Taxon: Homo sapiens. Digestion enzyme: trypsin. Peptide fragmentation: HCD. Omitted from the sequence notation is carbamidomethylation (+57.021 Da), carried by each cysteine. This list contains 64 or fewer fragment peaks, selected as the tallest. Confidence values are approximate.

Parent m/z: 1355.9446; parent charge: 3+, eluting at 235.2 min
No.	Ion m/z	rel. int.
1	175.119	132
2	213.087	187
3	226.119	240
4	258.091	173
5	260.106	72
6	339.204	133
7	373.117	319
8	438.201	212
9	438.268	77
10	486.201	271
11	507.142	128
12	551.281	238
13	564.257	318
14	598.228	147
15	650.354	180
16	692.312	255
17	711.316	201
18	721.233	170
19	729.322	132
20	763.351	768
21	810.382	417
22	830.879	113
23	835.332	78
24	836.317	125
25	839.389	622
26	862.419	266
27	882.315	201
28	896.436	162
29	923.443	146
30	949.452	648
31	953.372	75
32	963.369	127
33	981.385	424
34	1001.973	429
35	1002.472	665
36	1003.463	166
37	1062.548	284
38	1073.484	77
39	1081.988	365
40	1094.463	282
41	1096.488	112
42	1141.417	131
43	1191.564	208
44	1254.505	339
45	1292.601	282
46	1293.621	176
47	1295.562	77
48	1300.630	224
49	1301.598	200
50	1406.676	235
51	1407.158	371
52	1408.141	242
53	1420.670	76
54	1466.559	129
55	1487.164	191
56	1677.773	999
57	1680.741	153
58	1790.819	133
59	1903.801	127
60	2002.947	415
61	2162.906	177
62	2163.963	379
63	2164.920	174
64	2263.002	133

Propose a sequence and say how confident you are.
FIDDM[Oxidation]EDVLCPDPQIVCPDLPCQTELSVAQCTQR
Certainty: 99%
Other contenders: n/a

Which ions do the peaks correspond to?
y1+: 175.12
y4+: 564.26
y5+: 692.31
y6+: 763.35
y7+: 862.42
y8+: 949.45
y9+: 1062.55
y10+: 1191.56
y11+: 1292.60
y12+: 1420.67
y14+: 1677.77
y14++: 839.39
y15+: 1790.82
y17+: 2002.95
y17++: 1001.97
y18++: 1081.99
y22++: 1300.63
y24++: 1406.68
b7+: 882.32
b8+: 981.39
b9+: 1094.46
b10+: 1254.51
b12+: 1466.56
y14-NH3++: 830.88
y18-NH3++: 1073.48
b8-H2O+: 963.37
internal PD: 213.09
internal PQ: 226.12
internal CP: 258.09
internal VC: 260.11
internal PQI: 339.20
internal CPD: 373.12
internal PDPQ: 438.20
internal PQIV: 438.27
internal LCPD: 486.20
internal DDM[Oxidation]E: 507.14
internal PDPQI: 551.28
internal PDPQIV: 650.35
internal PDLPCQ: 711.32
internal PCQTEL: 729.32
y17++ isotope: 1002.47